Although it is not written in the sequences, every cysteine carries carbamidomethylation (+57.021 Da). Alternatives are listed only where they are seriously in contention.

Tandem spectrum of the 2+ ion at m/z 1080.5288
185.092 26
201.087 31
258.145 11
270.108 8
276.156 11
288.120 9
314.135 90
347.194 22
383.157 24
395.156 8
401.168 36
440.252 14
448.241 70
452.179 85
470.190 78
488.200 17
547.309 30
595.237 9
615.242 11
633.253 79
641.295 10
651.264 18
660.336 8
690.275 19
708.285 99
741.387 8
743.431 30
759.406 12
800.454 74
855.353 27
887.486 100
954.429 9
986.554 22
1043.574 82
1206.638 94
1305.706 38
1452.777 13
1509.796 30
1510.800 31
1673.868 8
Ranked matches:
#1 [Acetyl]-AAESSYGFVYGVSGPVVTAEK, probability 0.99
Modifications: acetylation on the N-terminus; Molecular formula: C98H146N22O33; Calculated mass: 2159.0423 Da; Matched intensity: 88%; From protein: V-type proton ATPase catalytic subunit A (vha-13, Q9XW92); Position in protein: 2-22
Peak annotations: 887.486 y9, 708.285 b7, 1206.638 y12, 314.135 b3, 1043.574 y11, 633.253 b6-H2O, 470.190 b5-H2O, 800.454 y8, 448.241 y4, 1305.706 y13, 401.168 b4, 1510.800 y15 iso1, 201.087 int AE, 547.309 y5, 743.431 y7, 1509.796 y15, 855.353 b8, 185.092 b2, 383.157 b4-H2O, 347.194 y3, 986.554 y10, 690.275 b7-H2O, 651.264 b6, 488.200 b5, 1452.777 y14, 276.156 y2, 258.145 y2-H2O, 288.120 int AES, 954.429 b9, 395.156 int SSYG, 270.108 int AES-H2O

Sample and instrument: The origin of the sample is Caenorhabditis elegans. About 1,500 worms per replicate were lysed with SDS/guanidinium buffer, sonicated with glass beads, reduced, alkylated and digested by SP3. Label-free DDA HCD nanoLC-MS/MS used a 2 h gradient on a 50 cm C18 column with an Orbitrap Fusion Lumos. Experimental condition: material: whole body; genotype: wild type; treatment: Escherichia coli OP50 (control); time: 12 h post L4 (young adult); medium: peptone-free medium plates. The digesting enzyme was trypsin. Mass spectrometer: Orbitrap Fusion Lumos. Fragmentation method: HCD.